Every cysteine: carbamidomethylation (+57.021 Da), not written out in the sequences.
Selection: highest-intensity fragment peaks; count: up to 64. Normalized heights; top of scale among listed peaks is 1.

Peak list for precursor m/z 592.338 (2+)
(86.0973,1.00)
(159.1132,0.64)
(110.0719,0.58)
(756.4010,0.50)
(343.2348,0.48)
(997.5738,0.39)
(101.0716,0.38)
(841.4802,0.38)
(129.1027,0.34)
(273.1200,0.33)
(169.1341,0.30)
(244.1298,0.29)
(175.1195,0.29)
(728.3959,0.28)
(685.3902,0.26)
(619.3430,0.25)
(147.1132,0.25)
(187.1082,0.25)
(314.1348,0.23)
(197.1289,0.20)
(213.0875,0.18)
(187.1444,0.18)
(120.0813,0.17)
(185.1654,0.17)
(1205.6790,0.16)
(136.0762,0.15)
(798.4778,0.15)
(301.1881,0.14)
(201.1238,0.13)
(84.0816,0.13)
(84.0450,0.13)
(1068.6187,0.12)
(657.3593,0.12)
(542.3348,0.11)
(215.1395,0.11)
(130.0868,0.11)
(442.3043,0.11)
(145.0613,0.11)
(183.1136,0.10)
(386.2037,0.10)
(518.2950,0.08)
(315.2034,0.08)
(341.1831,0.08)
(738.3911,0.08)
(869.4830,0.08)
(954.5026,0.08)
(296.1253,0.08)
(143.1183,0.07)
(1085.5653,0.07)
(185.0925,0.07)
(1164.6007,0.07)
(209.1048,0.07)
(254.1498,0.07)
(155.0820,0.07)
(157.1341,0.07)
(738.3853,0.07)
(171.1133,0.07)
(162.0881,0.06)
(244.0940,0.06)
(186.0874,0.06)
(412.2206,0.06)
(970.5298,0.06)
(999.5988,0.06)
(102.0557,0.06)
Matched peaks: 147.11 (y1), 301.19 (y3), 542.33 (y5), 657.36 (y6), 728.40 (y7), 841.48 (y8), 997.57 (y10), 187.11 (b2), 244.13 (b3), 129.10 (y1-H2O), 130.09 (y1-NH3), 412.22 (y4-NH3), 159.11 (a2), 84.05 (Q-NH3 immonium), 84.08 (K-NH3 immonium), 86.10 (L/I immonium), 101.07 (Q immonium)
Sequences that fit:
#1 SVGVLADLQGPK | 0.99
PTMs: none
Elemental formula: C52H90N14O17
Theoretical neutral mass: 1182.6608 Da
Share of listed intensity explained: 42%
Backbone bonds with an ion: 8 of 11
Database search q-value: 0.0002
Precursor neutral mass: 1182.661 Da
Order taken from the database: S1-V2, L8-Q9, G10-P11

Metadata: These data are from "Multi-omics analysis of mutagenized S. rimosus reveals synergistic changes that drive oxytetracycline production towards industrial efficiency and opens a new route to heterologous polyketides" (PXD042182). The biological material was derived from Streptomyces rimosus subsp. rimosus. Conditions of this sample: material: cells. The proteins underwent trypsin digestion. Mass spectrometer: Q Exactive HF. Fragments with a clear isotope pattern were recalculated as singly charged ions.